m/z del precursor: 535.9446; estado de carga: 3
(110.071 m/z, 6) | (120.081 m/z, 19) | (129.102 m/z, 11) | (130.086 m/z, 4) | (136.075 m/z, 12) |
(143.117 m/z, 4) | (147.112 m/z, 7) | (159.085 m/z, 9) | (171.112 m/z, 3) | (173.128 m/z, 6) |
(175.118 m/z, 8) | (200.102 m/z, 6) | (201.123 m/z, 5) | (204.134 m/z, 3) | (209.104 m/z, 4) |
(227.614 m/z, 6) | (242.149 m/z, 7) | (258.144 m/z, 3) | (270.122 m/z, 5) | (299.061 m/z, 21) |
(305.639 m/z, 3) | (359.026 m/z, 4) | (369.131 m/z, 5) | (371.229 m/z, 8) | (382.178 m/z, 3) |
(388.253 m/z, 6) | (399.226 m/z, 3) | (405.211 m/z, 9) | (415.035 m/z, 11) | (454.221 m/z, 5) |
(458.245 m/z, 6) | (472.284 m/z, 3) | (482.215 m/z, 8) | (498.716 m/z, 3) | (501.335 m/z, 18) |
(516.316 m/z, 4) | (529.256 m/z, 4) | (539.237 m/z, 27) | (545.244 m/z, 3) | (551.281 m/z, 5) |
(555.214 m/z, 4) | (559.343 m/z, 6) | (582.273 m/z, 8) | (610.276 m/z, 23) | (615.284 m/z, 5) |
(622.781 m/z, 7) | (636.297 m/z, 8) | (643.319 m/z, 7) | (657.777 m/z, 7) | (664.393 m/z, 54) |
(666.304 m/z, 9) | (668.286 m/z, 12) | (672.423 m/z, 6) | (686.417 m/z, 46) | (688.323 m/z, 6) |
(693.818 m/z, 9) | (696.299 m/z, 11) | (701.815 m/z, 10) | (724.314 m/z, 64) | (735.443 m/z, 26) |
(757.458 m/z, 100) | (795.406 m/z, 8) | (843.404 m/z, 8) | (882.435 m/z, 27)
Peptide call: HAC(cam)IGANFAYLQIK
Probability: 99%
Mods: carbamidomethylation on C3; Molecular formula: C73H112N20O19S; Error: -0.8 ppm; Intensity explained: 43%; Cleavages seen: 11 of 13
Assignments:
imm. H	110.071
imm. F	120.081
y1-H2O	129.102
y1-NH3	130.086
imm. Y	136.075
y1	147.112
b2	209.104
internal IGA	242.149
b5++	270.122
b6++	305.639
b3	369.131
y3-NH3	371.229
y3	388.253
internal YLQ	405.211
a4	454.221
b4	482.215
y4	501.335
b5	539.237
b6	610.276
y5	664.393
b7	724.314
y6	735.443

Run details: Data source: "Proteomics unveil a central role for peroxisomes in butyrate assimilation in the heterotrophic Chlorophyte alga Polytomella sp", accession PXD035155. Sampled organism(s): Polytomella sp. SAG 198.80. Recorded for this sample: strain: SAG 198.80; material: cells; medium: HBP medium with butyrate (1 gC/L); time: exponential growth phase. enzyme=trypsin. The measurements were made on Q Exactive HF.